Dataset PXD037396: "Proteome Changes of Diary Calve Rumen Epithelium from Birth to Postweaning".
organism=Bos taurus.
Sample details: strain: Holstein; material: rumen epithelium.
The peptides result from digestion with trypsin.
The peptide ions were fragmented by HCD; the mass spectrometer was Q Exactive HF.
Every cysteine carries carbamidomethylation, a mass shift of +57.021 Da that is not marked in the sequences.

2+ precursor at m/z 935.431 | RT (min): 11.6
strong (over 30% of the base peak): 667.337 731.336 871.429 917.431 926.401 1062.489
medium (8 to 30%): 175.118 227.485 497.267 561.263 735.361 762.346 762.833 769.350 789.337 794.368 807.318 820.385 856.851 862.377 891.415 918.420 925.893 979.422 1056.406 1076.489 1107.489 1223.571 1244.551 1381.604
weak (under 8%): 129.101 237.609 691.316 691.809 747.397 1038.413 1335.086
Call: FGQGVHHGAGQFGNEAEK (0.99)
PTMs: none
Explained intensity: 28%
Bond coverage: 10 of 17
Source protein: Suprabasin (SBSN, A6QQF6)
Observed mass: 1868.847 Da
Residues whose order the peaks leave open: F1-Q3, G4-V5, G10-Q11, G13-E15, A16-E17
Annotation:
794.368,y7
979.422,y9 +GQ
1107.489,y11 +GA
1244.551,y12 +H
1381.604,y13 +H
691.316,y13^2
769.350,y15^2 +GV
820.385,b8
891.415,b9 +A
1076.489,b11 +GQ
1223.571,b12 +F
762.346,b15^2 +GNE
862.377,b17^2 +AE
129.101,y1-H2O
789.337,b16-NH3^2